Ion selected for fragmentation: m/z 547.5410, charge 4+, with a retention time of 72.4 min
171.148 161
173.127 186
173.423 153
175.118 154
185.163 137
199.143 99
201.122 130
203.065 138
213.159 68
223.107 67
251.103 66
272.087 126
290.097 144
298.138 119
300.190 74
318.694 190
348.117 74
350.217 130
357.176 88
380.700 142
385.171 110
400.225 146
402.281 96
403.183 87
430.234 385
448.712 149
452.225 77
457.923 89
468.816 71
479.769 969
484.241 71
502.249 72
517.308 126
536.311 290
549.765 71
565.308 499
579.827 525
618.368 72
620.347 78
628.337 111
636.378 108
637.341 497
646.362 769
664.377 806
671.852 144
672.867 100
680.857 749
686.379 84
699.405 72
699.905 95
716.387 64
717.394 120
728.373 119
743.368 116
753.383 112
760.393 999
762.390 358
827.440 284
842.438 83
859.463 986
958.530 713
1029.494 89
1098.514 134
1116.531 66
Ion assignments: y1 at 175.118, y3 at 402.281, y4 at 517.308, y6 at 760.393, y6^2 at 380.700, y7 at 859.463, y7^2 at 430.234, y8 at 958.530, y8^2 at 479.769, y9^2 at 536.311, y10^2 at 579.827, y11^2 at 637.341, y12^2 at 680.857, y13^2 at 762.390, b2 at 213.159, b3 at 350.217, b6 at 565.308, b7 at 664.377, b8 at 827.440, b10 at 1029.494, b11 at 1116.531, y5-H2O at 628.337, y6-NH3 at 743.368, y7-NH3 at 842.438, y12-H2O^2 at 671.852, y13-H2O^2 at 753.383, b11-H2O at 1098.514, b11-H2O^2 at 549.765, a2 at 185.163, a7 at 636.378, int VV-CO at 171.148, int TV-CO at 173.127, int VV at 199.143, int TV at 201.122, int SD at 203.065, int YS-CO at 223.107, int YS at 251.103, int SDS-H2O at 272.087, int SDS at 290.097, int SIV at 300.190, int SDSI at 403.183
ID: VLHGGTVYSDSIVVNEDVKR
Confidence: near certain, 99%
Formula: C95H155N27O32
Precursor error: +0.8 ppm
Explained intensity: 79%
Cleavages seen: 14 of 19
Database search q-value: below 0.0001
Observed mass: 2186.135 Da

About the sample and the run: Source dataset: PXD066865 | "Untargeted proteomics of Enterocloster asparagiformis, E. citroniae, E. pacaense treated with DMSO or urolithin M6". Digest: trypsin. The instrument in this experiment was Orbitrap Fusion.